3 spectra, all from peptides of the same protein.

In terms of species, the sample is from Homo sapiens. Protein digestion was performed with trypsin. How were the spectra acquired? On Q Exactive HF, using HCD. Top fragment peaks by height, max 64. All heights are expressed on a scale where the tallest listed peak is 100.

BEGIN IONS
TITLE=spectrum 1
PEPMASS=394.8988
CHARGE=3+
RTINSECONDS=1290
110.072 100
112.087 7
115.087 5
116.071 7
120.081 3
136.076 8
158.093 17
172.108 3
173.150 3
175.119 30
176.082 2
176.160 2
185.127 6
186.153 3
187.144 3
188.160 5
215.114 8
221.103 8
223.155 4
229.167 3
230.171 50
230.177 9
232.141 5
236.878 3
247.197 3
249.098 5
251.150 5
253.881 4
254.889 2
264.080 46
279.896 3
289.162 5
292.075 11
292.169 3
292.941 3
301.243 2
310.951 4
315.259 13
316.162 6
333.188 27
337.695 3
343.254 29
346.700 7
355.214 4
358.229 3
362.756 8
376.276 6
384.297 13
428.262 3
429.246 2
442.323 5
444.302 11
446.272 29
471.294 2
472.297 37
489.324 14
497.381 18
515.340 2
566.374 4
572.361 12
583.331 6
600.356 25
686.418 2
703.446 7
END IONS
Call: (tmt)-LEQHLTGR (99%)
Peak labels:
175.119  y1
232.141  y2
333.188  y3
446.272  y4
583.331  y5
292.169  y5²⁺
343.254  b1
472.297  b2
600.356  b3
158.093  y1-NH3
215.114  y2-NH3
316.162  y3-NH3
428.262  y4-H2O
429.246  y4-NH3
315.259  a1
444.302  a2
572.361  a3
223.155  int HL-CO
251.150  int HL
110.072  imm H
112.087  imm R-NH3
230.171  tag ion

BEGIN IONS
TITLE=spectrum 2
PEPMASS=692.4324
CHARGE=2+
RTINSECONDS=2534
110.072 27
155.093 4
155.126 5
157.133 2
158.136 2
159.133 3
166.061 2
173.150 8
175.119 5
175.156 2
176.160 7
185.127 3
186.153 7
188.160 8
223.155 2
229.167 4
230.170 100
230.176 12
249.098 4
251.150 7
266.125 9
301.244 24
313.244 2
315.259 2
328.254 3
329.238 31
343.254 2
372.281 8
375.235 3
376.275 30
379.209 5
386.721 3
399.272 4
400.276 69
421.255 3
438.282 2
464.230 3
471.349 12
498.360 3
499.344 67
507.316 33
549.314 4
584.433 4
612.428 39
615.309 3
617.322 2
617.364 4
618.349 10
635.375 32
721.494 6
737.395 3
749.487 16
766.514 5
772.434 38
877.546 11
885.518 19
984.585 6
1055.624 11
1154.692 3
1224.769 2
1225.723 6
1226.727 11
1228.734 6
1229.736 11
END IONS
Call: (tmt)-VAVIHQMK(tmt) (99%)
Peak labels:
376.275  y1
507.316  y2
635.375  y3
772.434  y4
386.721  y4²⁺
885.518  y5
984.585  y6
1055.624  y7
329.238  b1
400.276  b2
499.344  b3
612.428  b4
749.487  b5
877.546  b6
617.364  y3-H2O
618.349  y3-NH3
301.244  a1
372.281  a2
471.349  a3
584.433  a4
721.494  a5
223.155  int IH-CO
251.150  int IH
266.125  int HQ
379.209  int IHQ
421.255  int AVIH
110.072  imm H
230.170  tag ion

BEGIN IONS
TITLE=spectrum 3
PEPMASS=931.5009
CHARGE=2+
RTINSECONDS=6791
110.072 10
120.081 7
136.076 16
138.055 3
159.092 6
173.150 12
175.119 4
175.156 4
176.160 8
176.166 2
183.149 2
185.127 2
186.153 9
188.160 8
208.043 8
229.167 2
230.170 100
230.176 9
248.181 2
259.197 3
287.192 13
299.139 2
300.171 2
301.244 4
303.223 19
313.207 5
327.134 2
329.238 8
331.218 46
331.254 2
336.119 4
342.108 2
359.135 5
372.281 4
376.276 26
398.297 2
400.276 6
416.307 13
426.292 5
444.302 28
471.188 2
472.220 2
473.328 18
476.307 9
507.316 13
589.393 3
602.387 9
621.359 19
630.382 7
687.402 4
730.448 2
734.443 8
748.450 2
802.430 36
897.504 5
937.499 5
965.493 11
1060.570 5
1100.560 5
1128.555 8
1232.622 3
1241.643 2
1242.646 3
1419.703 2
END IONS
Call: (tmt)-TLWGDYYINMK(tmt) (99%)
Peak labels:
376.276  y1
507.316  y2
621.359  y3
734.443  y4
897.504  y5
1060.570  y6
1232.622  y8
331.218  b1
444.302  b2
630.382  b3
687.402  b4
802.430  b5
965.493  b6
1128.555  b7
1241.643  b8
426.292  b2-H2O
303.223  a1
416.307  a2
602.387  a3
937.499  a6
1100.560  a7
299.139  int YY-CO
300.171  int LW
327.134  int YY
336.119  int GDY
359.135  int WGD
472.220  int LWGD
136.076  imm Y
159.092  imm W
230.170  tag ion
1242.646  b8 isotope

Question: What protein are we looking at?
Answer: Elongation factor-like GTPase 1 (EFL1, Q7Z2Z2).

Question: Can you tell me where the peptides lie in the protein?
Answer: TLWGDYYINMK (266-276), VAVIHQMK (715-722), LEQHLTGR (807-814).

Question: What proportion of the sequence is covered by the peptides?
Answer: Residues covered: 27; residues in the protein: 1120; coverage: 2%.